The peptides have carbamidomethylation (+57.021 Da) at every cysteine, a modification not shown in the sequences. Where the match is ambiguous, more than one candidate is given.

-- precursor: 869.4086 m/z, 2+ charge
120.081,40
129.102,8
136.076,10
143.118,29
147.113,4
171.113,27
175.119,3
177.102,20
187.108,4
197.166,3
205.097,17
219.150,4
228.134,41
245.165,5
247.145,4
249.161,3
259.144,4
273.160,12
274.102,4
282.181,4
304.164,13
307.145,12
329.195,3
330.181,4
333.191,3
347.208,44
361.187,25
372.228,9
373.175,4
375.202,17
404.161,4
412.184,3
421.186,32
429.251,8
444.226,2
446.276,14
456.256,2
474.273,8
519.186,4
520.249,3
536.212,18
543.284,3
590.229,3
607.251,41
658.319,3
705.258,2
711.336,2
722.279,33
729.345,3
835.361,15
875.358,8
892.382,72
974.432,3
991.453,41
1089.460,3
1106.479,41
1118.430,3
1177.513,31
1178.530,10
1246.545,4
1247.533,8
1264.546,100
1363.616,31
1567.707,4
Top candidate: GIGFVSADVGLDADNCK
Confidence: high
Explained intensity: 87%
Bond coverage: 15 of 16
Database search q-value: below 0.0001
From protein: S-adenosylmethionine synthase 3 (SAM3, P43282)
Protein positions: 75-91
Protein's organism: Solanum lycopersicum
Order not fixed by the main ion series: G1-I2
Fragment matches: 1264.546 (y12); 892.382 (y8); 347.208 (a4); 607.251 (y5); 228.134 (b3); 991.453 (y9); 1106.479 (y10); 120.081 (immonium F); 722.279 (y6); 421.186 (y3); 1363.616 (y13); 1177.513 (y11); 143.118 (a2); 171.113 (b2); 177.102 (internal GF-CO); 536.212 (y4); 205.097 (internal GF); 375.202 (b4); 835.361 (y7); 446.276 (a5); 304.164 (internal GFV); 307.145 (y2); 474.273 (b5); 875.358 (y8-NH3); 1247.533 (y12-NH3); 129.102 (y1-H2O); 373.175 (internal VSAD); 1567.707 (y15); 274.102 (internal SAD); 219.150 (internal FV-CO); 519.186 (y4-NH3); 404.161 (y3-NH3); 1246.545 (y12-H2O); 247.145 (internal FV); 147.113 (y1); 187.108 (internal VS); 1089.460 (y10-NH3); 974.432 (y9-NH3); 590.229 (y5-NH3); 705.258 (y6-NH3); 456.256 (b5-H2O)

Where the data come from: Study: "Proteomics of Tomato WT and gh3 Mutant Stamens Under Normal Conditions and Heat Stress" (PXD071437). Organism of origin: Solanum lycopersicum. Recorded for this sample: strain: Micro-Tom; material: stamens from 10 mm floral buds. The peptides result from digestion with trypsin. The mass spectrometer was Q Exactive.